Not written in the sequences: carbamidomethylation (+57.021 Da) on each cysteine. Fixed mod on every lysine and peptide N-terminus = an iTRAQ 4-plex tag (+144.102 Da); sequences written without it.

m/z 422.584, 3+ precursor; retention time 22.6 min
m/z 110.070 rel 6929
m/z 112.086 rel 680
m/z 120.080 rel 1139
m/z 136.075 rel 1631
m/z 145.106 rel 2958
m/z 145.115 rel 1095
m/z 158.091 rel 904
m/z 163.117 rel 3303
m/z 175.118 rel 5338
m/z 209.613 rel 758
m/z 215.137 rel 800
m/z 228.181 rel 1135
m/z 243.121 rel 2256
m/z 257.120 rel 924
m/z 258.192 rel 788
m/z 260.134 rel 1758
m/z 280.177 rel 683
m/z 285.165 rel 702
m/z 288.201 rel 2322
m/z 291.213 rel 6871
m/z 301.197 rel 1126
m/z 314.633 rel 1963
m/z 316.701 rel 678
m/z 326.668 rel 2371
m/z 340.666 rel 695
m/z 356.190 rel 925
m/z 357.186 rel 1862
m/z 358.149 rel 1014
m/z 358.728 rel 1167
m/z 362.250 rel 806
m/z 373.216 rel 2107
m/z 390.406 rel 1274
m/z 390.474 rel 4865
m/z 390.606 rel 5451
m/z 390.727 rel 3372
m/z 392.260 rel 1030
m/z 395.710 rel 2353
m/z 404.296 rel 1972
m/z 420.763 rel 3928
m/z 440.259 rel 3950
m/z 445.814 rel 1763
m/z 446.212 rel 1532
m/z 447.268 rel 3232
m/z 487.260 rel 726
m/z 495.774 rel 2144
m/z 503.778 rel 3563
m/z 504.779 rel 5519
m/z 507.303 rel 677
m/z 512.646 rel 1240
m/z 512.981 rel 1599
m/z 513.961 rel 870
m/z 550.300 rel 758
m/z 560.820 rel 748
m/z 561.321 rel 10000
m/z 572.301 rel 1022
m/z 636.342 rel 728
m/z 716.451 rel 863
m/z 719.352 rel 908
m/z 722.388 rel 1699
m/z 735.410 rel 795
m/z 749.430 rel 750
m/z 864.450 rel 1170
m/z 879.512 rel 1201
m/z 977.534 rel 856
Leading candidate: IEYAKPTR
Conf.: almost certain, 98%
Share of listed intensity explained: 25%
Bond coverage: 5 of 7
Source protein: Heterogeneous nuclear ribonucleoprotein L (HNRNPL, P14866)
Residues: 265-272
Taxon: Homo sapiens
Neutral mass: 1264.730 Da
Stretches of unproven order: A4-K5, P6-T7
Interpreted peaks:
- 504.779: y7²⁺
- 175.118: y1
- 440.259: y6²⁺
- 447.268: b5²⁺
- 495.774: y7-H2O²⁺
- 373.216: y3
- 136.075: imm(Y)
- 879.512: y6
- 358.728: y5²⁺
- 356.190: y3-NH3
- 158.091: y1-NH3
- 716.451: y5
- 258.192: b1
- 550.300: b3
- 636.342: int(EYAK)
- 112.086: imm(R-NH3)
- 507.303: int(YAK)

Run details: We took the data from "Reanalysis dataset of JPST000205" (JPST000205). Derived from Homo sapiens. Experimental condition: strain: HCT116; material: cells; health: colorectal cancer; itraq mix: metastatic clone (116, 117) vs non-metastatic parent clone (114, 115). Digestion protease: trypsin. The instrument was LTQ Orbitrap Velos.